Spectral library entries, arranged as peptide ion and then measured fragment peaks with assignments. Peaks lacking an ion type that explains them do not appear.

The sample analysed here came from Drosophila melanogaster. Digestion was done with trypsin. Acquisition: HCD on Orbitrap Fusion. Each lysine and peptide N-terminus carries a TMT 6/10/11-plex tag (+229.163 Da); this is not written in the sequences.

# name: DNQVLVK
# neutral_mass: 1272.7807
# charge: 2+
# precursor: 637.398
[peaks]
1) 230.1710 : 93 cleaved tag
2) 243.1096 : 8 int NQ
3) 342.1785 : 7 int NQV
4) 345.1984 : 58 b1
5) 376.2770 : 100 y1
6) 431.2469 : 11 a2
7) 459.2422 : 28 b2
8) 475.3463 : 56 y2
9) 559.3067 : 29 a3
10) 587.3016 : 78 b3
11) 588.4310 : 66 y3
12) 628.3962 : 10 p-H2O 2+
13) 628.8891 : 44 p-NH3 2+
14) 658.3752 : 24 a4
15) 686.3706 : 66 b4
16) 687.5001 : 26 y4
17) 771.4603 : 6 a5
18) 799.4557 : 56 b5
19) 815.5601 : 7 y5
20) 898.5247 : 27 b6
21) 929.6038 : 14 y6
Estimated confidence: almost certain, 99%

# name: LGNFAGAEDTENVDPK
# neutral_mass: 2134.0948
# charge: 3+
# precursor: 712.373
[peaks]
1) 120.0811 : 4 F immonium
2) 200.1034 : 7 int AGA
3) 230.1707 : 25 cleaved tag
4) 237.1684 : 4 y2 2+
5) 343.2549 : 4 b1
6) 376.2764 : 36 y1
7) 473.3294 : 100 y2
8) 514.3200 : 14 b3
9) 588.3572 : 12 y3
10) 633.3942 : 8 a4
11) 661.3893 : 17 b4
12) 732.4269 : 15 b5
13) 789.4486 : 20 b6
14) 801.4692 : 15 y5
15) 832.4909 : 4 a7
16) 860.4858 : 11 b7
17) 989.5294 : 5 b8
18) 990.5322 : 6 b8 13C
19) 1104.5562 : 4 b9
20) 1105.5591 : 6 b9 13C
Estimated confidence: almost certain, 99%

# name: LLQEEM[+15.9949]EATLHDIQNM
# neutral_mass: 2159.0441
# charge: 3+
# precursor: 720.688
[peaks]
1) 150.0585 : 11 y1
2) 230.1702 : 100 cleaved tag
3) 247.0746 : 10 y2-NH3
4) 264.1018 : 9 y2
5) 315.2592 : 23 a1
6) 343.2542 : 45 b1
7) 366.1770 : 16 int LHD
8) 456.3383 : 39 b2
9) 467.2249 : 8 int TLHD
10) 584.3970 : 41 b3
11) 685.4459 : 9 a4
12) 713.4398 : 41 b4
13) 814.4879 : 9 a5
14) 828.4114 : 24 b12 2+
15) 842.4830 : 38 b5
Estimated confidence: almost certain, 99%